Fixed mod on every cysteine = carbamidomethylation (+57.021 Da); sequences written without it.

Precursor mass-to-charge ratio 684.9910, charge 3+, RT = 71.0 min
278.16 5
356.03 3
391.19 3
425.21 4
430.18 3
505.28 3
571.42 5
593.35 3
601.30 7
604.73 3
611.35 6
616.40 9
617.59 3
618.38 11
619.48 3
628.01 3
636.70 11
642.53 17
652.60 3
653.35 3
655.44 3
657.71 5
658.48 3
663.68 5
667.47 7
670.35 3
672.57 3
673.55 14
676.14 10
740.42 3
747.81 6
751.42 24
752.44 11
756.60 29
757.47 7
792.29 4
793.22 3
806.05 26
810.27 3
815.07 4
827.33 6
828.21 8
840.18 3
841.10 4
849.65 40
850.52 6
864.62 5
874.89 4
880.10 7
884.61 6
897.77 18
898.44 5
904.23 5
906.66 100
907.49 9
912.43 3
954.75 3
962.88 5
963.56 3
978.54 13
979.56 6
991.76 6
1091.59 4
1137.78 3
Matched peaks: 278.16 -> y2; 571.42 -> y10++; 611.35 -> y5; 628.01 -> y11++; 642.53 -> y17+++; 653.35 -> b7-NH3; 670.35 -> b7; 740.42 -> y6; 756.60 -> y13++; 806.05 -> y14++ or b16-H2O++; 815.07 -> b16++; 827.33 -> y7; 849.65 -> y15++; 897.77 -> y16-H2O++ or y16-NH3++; 906.66 -> y16++; 912.43 -> b9
Top hit: AGINSVQELADKSEADM(ox)MK 60% / AGINSVQELADKSEADMM(ox)K 35%
The site of the modification is ambiguous.
From protein: DNA-directed RNA polymerase subunit alpha (rpoA, A6QJ66)
Residues: 269-287
Observed mass: 2051.951 Da

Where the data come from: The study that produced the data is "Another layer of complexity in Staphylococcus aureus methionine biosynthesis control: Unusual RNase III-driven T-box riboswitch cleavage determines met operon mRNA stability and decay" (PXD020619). The sample under study is from Staphylococcus aureus subsp. aureus str. Newman. Recorded for this sample: strain: Newman; material: cells; medium: chemically defined medium without methionine; treatment: methionine addition after methionine deprivation; dose: 10 mM methionine; time: 60 min after methionine addition; method: Orbitrap Elite, label-free. Proteins were subjected to digestion with trypsin. Fragmentation was done with CID. Fragment m/z values are accurate only to about 0.5.